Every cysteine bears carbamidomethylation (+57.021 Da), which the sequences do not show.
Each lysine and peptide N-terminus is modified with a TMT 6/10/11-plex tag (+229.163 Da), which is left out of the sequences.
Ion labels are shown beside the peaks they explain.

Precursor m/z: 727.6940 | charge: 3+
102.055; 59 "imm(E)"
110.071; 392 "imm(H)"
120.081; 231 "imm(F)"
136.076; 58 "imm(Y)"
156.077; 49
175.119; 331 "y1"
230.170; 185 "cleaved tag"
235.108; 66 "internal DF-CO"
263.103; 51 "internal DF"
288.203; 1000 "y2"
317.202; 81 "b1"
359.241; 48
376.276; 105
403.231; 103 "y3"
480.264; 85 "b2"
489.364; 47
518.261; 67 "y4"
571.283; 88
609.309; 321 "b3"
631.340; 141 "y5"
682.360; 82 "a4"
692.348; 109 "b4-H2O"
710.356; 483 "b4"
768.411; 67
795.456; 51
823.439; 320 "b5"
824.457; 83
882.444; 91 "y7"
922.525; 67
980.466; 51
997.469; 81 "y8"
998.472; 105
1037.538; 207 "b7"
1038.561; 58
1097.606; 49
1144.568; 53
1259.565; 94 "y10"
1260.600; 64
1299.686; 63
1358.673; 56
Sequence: SYETLVDFDNHLDDIR
Match confidence: 0.99
Mods: only the fixed ones
Elemental formula: C93[13C]4H146N23[15N]O33
Intensity explained: 81%
Backbone bonds with an ion: 14 of 15
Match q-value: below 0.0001
Organism: Rattus norvegicus
Neutral mass: 2180.060 Da
Order taken from the database: N10-H11

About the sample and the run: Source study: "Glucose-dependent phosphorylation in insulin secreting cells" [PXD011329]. organism=Rattus norvegicus. Experimental condition: strain: INS-1E; material: cell lysate; medium: Krebs-Ringer bicarbonate HEPES buffer; multiplexed conditions: high glucose 16.7 mM and low glucose 2.5 mM at 5, 30 and 60 min. The proteins had been digested by trypsin. Mass spectrometer: LTQ Orbitrap Elite.